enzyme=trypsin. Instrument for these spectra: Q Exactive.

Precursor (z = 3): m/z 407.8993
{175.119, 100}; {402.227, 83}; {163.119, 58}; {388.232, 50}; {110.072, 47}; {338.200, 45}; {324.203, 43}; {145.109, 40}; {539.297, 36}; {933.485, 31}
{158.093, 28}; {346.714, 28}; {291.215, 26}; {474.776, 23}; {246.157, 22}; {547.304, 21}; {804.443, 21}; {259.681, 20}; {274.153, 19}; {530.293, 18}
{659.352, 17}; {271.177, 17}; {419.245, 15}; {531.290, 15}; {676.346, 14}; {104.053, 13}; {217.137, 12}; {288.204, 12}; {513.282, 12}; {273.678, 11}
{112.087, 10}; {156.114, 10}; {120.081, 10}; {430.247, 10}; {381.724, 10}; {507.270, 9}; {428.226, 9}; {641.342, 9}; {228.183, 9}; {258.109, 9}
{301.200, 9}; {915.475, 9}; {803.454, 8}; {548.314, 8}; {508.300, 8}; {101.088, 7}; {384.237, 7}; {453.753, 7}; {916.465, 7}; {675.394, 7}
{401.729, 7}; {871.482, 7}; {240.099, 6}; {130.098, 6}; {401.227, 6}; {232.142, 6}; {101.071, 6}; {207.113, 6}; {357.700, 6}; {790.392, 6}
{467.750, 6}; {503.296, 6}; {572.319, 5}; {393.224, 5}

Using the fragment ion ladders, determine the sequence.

Given a precursor m/z of 407.8993 and a charge of 3+, the neutral mass equals 1220.676 Da.

For the y series, read from the C-terminus and start from water plus a proton (19.018):
y1 175.119: +156.101 = R
y2 288.204: +113.085 = L/I
y3 419.245: +131.041 = M
y4 547.304: +128.059 = Q
y5 676.346: +129.042 = E
Gap between the last y ion and the whole peptide (MH+): 545.34 = a gap that may be E + K(+144.10), after taking off the terminal +144.10 (this step gives no order)

In the b series, reading runs from the N-terminus and begins at a proton (1.007):
b1 274.153: +273.146 = E with the terminal +144.10
b3 675.394: +401.241 = a gap that may be E + K(+144.10) (this step gives no order)
b4 803.454: +128.060 = Q
Delta (MH+ - H2O - last b): 400.22 = an unresolved gap

The complement of y 676.346 lies 272.19 from b 274.153: K(+144.10)

The peptide in the match is [+144.1021]-EK[+144.1021]EQMLR, at 1220.679 Da by calculation. The ladders do not distinguish L from I.

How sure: almost certain, 99%
Peak identities: 101.071 = immonium Q | 104.053 = immonium M | 112.087 = immonium R-NH3 | 145.109 = intact tag | 158.093 = y1-NH3 | 175.119 = y1 | 246.157 = a1 | 271.177 = y2-NH3 | 273.678 = b2^2 | 274.153 = b1 | 288.204 = y2 | 338.200 = b3^2 | 393.224 = b4-H2O^2 | 402.227 = b4^2 | 419.245 = y3 | 467.750 = b5^2 | 474.776 = y6^2 | 547.304 = y4 | 675.394 = b3 | 676.346 = y5 | 803.454 = b4